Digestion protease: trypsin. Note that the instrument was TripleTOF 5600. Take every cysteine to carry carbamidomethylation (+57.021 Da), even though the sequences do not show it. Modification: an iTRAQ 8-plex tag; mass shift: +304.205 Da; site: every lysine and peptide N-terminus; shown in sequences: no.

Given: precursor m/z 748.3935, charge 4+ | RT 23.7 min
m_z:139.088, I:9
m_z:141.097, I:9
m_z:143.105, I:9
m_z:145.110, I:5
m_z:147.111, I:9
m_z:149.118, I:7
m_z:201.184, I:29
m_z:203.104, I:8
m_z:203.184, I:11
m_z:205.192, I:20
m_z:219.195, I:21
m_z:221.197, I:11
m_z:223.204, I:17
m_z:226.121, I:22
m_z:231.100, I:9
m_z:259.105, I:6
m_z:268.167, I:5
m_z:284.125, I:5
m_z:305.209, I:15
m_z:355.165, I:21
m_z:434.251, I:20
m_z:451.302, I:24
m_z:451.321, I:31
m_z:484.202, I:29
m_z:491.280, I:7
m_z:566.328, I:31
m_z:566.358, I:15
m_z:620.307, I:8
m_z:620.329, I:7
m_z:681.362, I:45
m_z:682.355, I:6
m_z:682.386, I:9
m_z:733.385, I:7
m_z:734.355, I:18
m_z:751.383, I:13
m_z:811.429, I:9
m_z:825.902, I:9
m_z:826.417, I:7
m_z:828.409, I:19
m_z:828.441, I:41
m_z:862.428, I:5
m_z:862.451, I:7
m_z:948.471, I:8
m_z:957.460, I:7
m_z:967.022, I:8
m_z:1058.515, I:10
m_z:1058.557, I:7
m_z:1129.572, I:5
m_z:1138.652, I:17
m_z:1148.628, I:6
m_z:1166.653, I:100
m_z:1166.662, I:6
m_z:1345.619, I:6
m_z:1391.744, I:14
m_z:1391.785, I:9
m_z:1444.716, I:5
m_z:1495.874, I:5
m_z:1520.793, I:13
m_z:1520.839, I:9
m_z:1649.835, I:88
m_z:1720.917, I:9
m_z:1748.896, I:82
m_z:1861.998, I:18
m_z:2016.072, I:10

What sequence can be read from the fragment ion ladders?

Precursor m/z = 748.3935, charge = 4+, neutral mass = 2989.545 Da.

y-ion series, C-terminus onward, starting at 19.018 (water plus a proton):
y1 451.321: +432.303 = K(+304.21)
y3 681.362: +230.041 = maybe D + D
y4 828.441: +147.079 = F
y6 1058.515: +230.074 = a gap (could be E + T, in either order)
y7 1129.572: +71.057 = A
Last y -> MH+ (whole peptide): 1860.98 = a gap of unknown composition

The b ladder begins at 1.007 (a proton) and is read from the N-terminus:
b1 434.251: +433.244 = E with the terminal +304.21
b2 491.280: +57.029 = G
b3 620.329: +129.049 = E
b4 734.355: +114.026 = N
b5 1166.662: +432.307 = K(+304.21)
b7 1391.785: +225.123 = a gap (could be P + Q, in either order)
b8 1520.839: +129.054 = E

Given the precursor mass, the b ion at 1520.839 and the y ion at 1129.572 break bonds that are 341.15 apart: a gap of unknown composition

Reading, N- to C-terminus: EGENK[225.123]E[341.15]A[230.074]F[230.041]K (unresolved stretches are given as masses).

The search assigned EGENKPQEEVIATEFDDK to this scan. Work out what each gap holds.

225.123 = PQ (calculated 225.111)
341.15 = EVI (calculated 341.195)
230.074 = TE (calculated 230.090)
230.041 = DD (calculated 230.054)
Calculated mass 2989.565 Da; observed 2989.545 Da.

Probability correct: 99%
Marked peaks: 305.209 whole tag; 434.251 b1; 451.321 y1; 484.202 PQEE internal; 491.280 b2; 620.329 b3; 681.362 y3; 734.355 b4; 811.429 y4-17; 828.441 y4; 967.022 b12^2; 1058.515 y6; 1129.572 y7; 1166.662 b5; 1391.785 b7; 1520.839 b8; 1649.835 b9; 1720.917 a10; 1748.896 b10; 1861.998 b11; 2016.072 b13-18